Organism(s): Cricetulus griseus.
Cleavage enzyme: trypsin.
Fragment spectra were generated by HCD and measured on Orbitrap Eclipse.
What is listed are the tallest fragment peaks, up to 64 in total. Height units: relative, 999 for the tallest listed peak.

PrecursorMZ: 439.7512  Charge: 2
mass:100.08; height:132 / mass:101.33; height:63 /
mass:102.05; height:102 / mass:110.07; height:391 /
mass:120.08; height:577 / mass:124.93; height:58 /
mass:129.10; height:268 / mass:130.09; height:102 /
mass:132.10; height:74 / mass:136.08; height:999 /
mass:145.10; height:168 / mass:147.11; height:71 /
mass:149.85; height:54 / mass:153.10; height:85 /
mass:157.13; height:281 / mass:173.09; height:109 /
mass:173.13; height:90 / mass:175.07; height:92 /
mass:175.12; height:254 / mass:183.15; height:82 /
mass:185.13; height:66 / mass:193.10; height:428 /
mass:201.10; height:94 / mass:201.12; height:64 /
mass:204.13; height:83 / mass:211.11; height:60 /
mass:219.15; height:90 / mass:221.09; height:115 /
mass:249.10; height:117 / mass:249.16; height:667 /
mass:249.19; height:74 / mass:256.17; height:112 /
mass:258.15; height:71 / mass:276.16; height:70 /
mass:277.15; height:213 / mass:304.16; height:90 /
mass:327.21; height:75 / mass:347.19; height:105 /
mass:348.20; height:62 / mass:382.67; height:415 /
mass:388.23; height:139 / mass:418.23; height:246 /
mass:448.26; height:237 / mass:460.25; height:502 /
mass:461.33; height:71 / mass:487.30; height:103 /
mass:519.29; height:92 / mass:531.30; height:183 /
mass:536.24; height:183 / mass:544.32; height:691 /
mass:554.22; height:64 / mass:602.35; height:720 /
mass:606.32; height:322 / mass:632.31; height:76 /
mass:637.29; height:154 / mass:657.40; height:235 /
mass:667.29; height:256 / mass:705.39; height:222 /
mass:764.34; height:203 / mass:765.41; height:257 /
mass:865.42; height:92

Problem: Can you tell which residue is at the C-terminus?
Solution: Lysine (K)

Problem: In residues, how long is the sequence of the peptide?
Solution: Residue count: 8.

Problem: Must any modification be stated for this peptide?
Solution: No modifications to list.

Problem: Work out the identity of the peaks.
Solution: immonium Y at 136.08, y6 at 602.35, a2 at 249.16, y1-H2O at 129.10, y4 at 418.23, b2 at 277.15, internal AIA at 256.17, y3 at 347.19, immonium E at 102.05, y1-NH3 at 130.09, y4-NH3++ at 201.10, internal AIAA at 327.21, y2-H2O at 258.15, y1 at 147.11, y2 at 276.16

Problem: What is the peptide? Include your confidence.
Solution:
  LYAIAAEK (0.99)
Likely interfering peptide: GYIGVVNR, charge 2, m/z 439.25; its peaks: y1 at 175.12, b2 at 221.09, y3 at 388.23, y4 at 487.30, y5 at 544.32, y6 at 657.40